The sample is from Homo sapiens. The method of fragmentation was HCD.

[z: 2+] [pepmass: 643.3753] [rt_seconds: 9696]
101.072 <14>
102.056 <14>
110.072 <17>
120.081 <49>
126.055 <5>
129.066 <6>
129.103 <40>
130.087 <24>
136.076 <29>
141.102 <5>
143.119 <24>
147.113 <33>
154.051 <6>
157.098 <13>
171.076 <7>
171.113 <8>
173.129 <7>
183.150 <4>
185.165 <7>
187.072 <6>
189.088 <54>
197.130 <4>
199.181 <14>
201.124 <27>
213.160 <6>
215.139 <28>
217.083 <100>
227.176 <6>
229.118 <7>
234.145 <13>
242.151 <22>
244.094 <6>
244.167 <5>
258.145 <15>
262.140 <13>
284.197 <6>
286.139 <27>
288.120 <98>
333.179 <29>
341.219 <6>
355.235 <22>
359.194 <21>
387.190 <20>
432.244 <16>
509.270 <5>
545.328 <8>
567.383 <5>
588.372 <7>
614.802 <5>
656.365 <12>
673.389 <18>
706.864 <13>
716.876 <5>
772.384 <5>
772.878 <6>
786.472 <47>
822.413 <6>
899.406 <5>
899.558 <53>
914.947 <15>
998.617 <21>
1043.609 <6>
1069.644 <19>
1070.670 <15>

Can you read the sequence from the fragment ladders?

The precursor has m/z 643.3753 and charge 2+, which gives a neutral mass of 1284.736 Da.

Beginning at water plus a proton (19.018), read the y ions from the C-terminus:
y1 147.113: +128.095 = K
y2 262.140: +115.027 = D
y3 333.179: +71.039 = A
y4 432.244: +99.065 = V
y5 545.328: +113.084 = L/I
y6 673.389: +128.061 = Q
y7 786.472: +113.083 = L/I
y8 899.558: +113.086 = L/I
y9 998.617: +99.059 = V
From the final y ion to the full peptide (MH+): 287.13 = a gap that may be M + R, or T + W (this step gives no order)

b series, N-terminal end first, starting from the mass of a proton (1.007):
b2 217.083: +216.076 = a gap that may be D + T, or E + S (this step gives no order)
b3 288.120: +71.037 = A
b4 387.190: +99.070 = V

What the steps support is [216.076]AVLLQLVADK; they leave the rest open. Leu and Ile weigh the same, so both are written L.

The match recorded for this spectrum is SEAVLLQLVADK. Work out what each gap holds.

SE accounts for the 216.076 gap (calc. 216.075).
Peptide mass: 1284.729 Da (calculated).

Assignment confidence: 0.99
Ion assignments:
m/z 101.072: immonium Q
m/z 102.056: immonium E
m/z 129.103: y1-H2O
m/z 130.087: y1-NH3
m/z 143.119: internal AV-CO
m/z 147.113: y1
m/z 171.113: internal AV
m/z 185.165: internal VL-CO
m/z 187.072: internal AD
m/z 189.088: a2
m/z 199.181: internal LL-CO
m/z 213.160: internal VL
m/z 217.083: b2
m/z 227.176: internal LL
m/z 242.151: internal LQ
m/z 262.140: y2
m/z 284.197: internal AVL
m/z 286.139: internal VAD
m/z 288.120: b3
m/z 333.179: y3
m/z 341.219: internal QLV
m/z 355.235: internal LLQ
m/z 359.194: a4
m/z 387.190: b4
m/z 432.244: y4
m/z 545.328: y5
m/z 656.365: y6-NH3
m/z 673.389: y6
m/z 786.472: y7
m/z 899.558: y8
m/z 998.617: y9